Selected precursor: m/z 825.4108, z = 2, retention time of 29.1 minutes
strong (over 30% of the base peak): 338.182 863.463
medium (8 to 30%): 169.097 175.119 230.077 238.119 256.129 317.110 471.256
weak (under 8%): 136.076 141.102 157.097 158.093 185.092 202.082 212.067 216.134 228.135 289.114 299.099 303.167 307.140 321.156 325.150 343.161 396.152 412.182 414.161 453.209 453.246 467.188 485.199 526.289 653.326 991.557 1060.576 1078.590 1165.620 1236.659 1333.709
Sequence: (+57.02)-GDSPASSKPISIDYR (fair)
Measured neutral mass: 1648.807 Da
Interpreted peaks:
136.076  imm Y
141.102  PA-CO internal
157.097  SP-CO internal
158.093  y1-NH3+
169.097  PA internal
175.119  y1+
185.092  SP internal
202.082  a2+
212.067  b2-H2O+
216.134  SK internal
230.077  b2+
238.119  SPA-H2O internal
256.129  SPA internal
289.114  a3+
299.099  b3-H2O+
303.167  SSK internal
317.110  b3+
321.156  y2-NH3+
338.182  y2+
343.161  SPAS internal
396.152  b4-H2O+
414.161  b4+
453.209  y3+
467.188  b5-H2O+
471.256  PASSK internal
485.199  b5+
526.289  PISID internal
653.326  y5+
863.463  y7+
991.557  y8+
1060.576  y9-H2O+
1078.590  y9+
1165.620  y10+
1236.659  y11+
1333.709  y12+

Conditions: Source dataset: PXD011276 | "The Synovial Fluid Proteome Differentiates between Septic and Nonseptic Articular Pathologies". Origin (species): Equus caballus. The sample: material: synovial fluid; health: osteoarthritis; extract: ProteoMiner low-abundance protein enrichment, on-bead tryptic digest. Digestion enzyme: trypsin. Mass spectrometer used: Q Exactive.